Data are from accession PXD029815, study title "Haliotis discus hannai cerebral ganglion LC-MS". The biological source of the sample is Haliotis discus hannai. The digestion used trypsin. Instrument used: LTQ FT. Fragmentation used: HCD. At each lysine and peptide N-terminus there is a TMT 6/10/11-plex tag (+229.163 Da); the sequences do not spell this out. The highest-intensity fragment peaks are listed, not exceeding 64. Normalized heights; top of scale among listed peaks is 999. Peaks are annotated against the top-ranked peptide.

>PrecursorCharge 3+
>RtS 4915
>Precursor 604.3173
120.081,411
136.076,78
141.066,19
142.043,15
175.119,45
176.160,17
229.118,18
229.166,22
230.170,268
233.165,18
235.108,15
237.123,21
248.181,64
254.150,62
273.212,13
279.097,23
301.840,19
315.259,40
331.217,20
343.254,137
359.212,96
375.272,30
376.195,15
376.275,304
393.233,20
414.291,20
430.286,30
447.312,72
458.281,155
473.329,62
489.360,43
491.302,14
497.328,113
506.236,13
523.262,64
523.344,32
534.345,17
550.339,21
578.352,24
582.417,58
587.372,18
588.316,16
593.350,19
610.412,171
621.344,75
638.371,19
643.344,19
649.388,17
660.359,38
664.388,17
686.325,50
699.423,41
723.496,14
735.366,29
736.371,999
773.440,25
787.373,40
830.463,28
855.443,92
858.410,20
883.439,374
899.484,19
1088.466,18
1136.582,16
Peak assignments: 120.081 = immonium F | 136.076 = immonium Y | 175.119 = y1 | 230.170 = cleaved tag | 315.259 = a1 | 343.254 = b1 | 376.195 = y3 | 497.328 = b3 | 506.236 = y4-NH3 | 523.262 = y4 | 582.417 = a4 | 610.412 = b4 | 686.325 = y5 | 723.496 = b5 | 787.373 = y6 | 858.410 = y7 | 1088.466 = y9
Proposed sequence: LPGLIDDATYFNSR
Confidence in the match: 0.90
Close rivals: -
PTMs: only the fixed ones
Mass error: -9.0 ppm
Source protein: Hemocyanin type 1 (A0A7R6RYX0)
Precursor neutral mass: 1809.930 Da